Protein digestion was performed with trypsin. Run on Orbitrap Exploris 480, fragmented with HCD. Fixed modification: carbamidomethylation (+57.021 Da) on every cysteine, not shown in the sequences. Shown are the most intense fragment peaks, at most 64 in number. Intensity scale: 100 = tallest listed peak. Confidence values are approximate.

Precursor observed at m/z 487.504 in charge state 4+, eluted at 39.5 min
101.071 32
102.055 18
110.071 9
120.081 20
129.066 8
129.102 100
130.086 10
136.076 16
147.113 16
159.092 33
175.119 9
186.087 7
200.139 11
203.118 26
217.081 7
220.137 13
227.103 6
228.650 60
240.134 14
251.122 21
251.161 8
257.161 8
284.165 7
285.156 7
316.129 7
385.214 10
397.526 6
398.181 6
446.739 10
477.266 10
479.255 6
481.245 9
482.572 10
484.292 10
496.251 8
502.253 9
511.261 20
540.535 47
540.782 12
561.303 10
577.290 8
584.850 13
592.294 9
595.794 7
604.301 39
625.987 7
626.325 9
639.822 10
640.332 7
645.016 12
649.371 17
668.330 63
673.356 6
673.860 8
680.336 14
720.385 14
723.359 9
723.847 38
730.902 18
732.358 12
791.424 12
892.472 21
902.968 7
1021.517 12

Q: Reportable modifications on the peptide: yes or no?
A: Nope.

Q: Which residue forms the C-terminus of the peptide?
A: Lysine, symbol K.

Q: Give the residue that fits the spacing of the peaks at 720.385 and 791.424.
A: The interval measures 71.039 and matches alanine (A), residue mass 71.037.

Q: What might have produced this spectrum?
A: AKQGVQGAWETAKDTTQK (99%)

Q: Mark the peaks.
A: y1-H2O (129.102), y12(2+) (668.330), y10(2+) (604.301), y13-NH3(2+) (723.847), W immonium (159.092), Q immonium (101.071), y8 (892.472), y9(2+) (511.261), E immonium (102.055), y1 (147.113), y6 (720.385), y13(2+) (732.358), y7 (791.424), y9 (1021.517), b2 (200.139), y8(2+) (446.739), b5 (484.292), y11(2+) (639.822), y4 (477.266), y1-NH3 (130.086), y13-H2O(2+) (723.359), y5 (592.294), y9-H2O(2+) (502.253), y17(3+) iso1 (626.325), y2-H2O (257.161), QGV internal (285.156), y17(3+) (625.987)

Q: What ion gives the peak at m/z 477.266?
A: The ion y4 gives the peak at m/z 477.266; it corresponds to the last 4 residues (TTQK), charge 1+.